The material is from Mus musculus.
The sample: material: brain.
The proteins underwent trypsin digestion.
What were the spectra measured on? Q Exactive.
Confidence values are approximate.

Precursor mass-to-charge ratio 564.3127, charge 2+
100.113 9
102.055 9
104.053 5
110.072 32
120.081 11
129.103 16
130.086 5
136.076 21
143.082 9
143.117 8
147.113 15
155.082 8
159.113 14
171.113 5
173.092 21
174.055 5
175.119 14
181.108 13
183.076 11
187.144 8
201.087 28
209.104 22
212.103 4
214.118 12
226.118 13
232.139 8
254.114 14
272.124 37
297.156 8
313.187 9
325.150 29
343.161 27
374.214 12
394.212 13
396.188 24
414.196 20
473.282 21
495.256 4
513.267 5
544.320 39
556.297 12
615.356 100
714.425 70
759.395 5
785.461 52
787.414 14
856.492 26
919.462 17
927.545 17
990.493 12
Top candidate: EAAAAVAAVAAGR
Confidence: confident, 99%
Formula: C47H82N16O16; Monoisotopic mass: 1126.6095 Da; Intensity explained: 69%; Bond coverage: 10 of 12; Protein match: Delayed-rectifier potassium channel regulatory subunit KCNS1 (Kcns1, O35173); Residues: 218-230; Organism: Mus musculus; Order not shown by the fragments: E1-A2
Peak assignments: y1+ at 175.119, y2+ at 232.139, y4+ at 374.214, y5+ at 473.282, y6+ at 544.320, y7+ at 615.356, y8+ at 714.425, y9+ at 785.461, y10+ at 856.492, y11+ at 927.545, b2+ at 201.087, b3+ at 272.124, b4+ at 343.161, b5+ at 414.196, b6+ at 513.267, b2-H2O+ at 183.076, b3-H2O+ at 254.114, b4-H2O+ at 325.150, b5-H2O+ at 396.188, b6-H2O+ at 495.256, a1+ at 102.055, a2+ at 173.092, int. AA at 143.082, int. AV-CO at 143.117, int. AV at 171.113, int. AAA at 214.118, int. AAAV at 313.187